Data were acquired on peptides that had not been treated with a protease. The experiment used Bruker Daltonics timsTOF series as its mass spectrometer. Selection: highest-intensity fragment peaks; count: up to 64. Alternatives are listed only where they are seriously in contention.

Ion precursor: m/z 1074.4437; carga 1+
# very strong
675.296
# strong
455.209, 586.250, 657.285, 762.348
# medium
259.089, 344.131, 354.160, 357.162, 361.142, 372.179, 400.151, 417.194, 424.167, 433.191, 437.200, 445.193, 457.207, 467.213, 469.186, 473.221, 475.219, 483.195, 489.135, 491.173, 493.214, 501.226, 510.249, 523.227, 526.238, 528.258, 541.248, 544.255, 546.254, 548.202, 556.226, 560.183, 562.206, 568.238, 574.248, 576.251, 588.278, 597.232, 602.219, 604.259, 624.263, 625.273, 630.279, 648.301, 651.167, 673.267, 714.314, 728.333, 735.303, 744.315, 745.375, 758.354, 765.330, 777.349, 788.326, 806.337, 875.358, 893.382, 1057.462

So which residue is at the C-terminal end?
Y, tyrosine.

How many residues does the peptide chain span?
9 residues.

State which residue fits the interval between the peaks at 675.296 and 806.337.
The observed gap, 131.041, agrees with the residue mass of methionine (M), 131.040.

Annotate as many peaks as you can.
400.151 y3
602.219 y5
259.089 b2
372.179 b3
473.221 b4
604.259 b5
675.296 b6
806.337 b7
893.382 b8
455.209 b4-H2O
586.250 b5-H2O
657.285 b6-H2O
788.326 b7-H2O
875.358 b8-H2O
475.219 int ELTM

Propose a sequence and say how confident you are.
EELTMAMSY - almost certain, 99%

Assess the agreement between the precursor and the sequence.
Theory gives m/z 1074.4482; the error is then -4.2 ppm.